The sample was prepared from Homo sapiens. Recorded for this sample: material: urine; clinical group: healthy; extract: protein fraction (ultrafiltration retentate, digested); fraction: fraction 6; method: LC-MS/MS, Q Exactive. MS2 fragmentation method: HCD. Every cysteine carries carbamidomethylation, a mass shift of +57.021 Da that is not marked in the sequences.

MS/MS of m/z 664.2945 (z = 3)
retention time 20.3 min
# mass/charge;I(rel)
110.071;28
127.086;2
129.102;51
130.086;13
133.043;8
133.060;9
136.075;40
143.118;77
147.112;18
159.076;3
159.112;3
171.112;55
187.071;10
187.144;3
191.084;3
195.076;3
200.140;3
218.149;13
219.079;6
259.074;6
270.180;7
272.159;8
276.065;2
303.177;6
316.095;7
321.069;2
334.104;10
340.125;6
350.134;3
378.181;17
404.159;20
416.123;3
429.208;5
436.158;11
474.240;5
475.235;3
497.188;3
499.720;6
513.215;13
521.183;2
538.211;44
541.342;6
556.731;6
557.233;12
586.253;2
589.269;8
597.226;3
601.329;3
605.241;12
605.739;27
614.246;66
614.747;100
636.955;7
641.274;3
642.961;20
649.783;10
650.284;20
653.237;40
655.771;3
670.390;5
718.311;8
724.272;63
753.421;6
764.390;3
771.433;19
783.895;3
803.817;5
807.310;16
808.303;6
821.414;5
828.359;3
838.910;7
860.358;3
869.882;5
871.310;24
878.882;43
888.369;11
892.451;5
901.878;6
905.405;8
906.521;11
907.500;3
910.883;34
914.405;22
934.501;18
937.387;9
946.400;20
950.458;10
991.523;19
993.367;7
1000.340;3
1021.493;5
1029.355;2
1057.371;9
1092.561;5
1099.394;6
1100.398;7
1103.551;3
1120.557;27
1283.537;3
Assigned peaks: {"y1 +K": 147.112, "y2 +A": 218.149, "y3 +C": 378.181, "y4 +C": 538.211, "y5 +D": 653.237, "y6 +A": 724.272, "y7 +M(ox)": 871.310, "y7(2+)": 436.158, "y9 +GE": 1057.371, "y13(2+)": 803.817, "y14(2+) +L": 860.358, "y15(2+) +T": 910.883, "y16(2+) +A": 946.400, "b2 +VA": 171.112, "b3 +T": 272.159, "b5 +LR": 541.342, "b6 +E": 670.390, "b7 +T": 771.433, "b8 +Y": 934.501, "b9 +G": 991.523, "b10 +E": 1120.557, "y1-H2O": 129.102, "y1-NH3": 130.086, "y2-H2O": 200.140, "y4-NH3": 521.183, "y7-CH4SO": 807.310, "y7-CH4SO(2+)": 404.159, "y9-CH4SO": 993.367, "y14-CH4SO(2+)": 828.359, "y15-CH4SO(2+)": 878.882, "y15-H2O(2+)": 901.878, "y16-CH4SO(2+)": 914.405, "y16-H2O(2+)": 937.387, "b7-H2O": 753.421, "a2": 143.118, "a10": 1092.561, "precursor-CH4SO(3+)": 642.961, "internal-GE-CO": 159.076, "internal-GE": 187.071, "internal-M(ox)A-CO": 191.084, "internal-M(ox)A": 219.079, "internal-DC": 276.065, "internal-GEM(ox)-H2O": 316.095, "internal-CC": 321.069, "internal-GEM(ox)": 334.104, "internal-YGE": 350.134, "imm C(cam)": 133.043, "imm Y": 136.075}
Plausible peptides:
1) VATLRETYGEM(ox)ADCCAK [99%]
Matched intensity: 63%
Bonds covered: 16 of 16
From protein: Albumin (ALB, P02768)
Protein's organism: Homo sapiens
Measured neutral mass: 1989.862 Da
Stretches of unproven order: none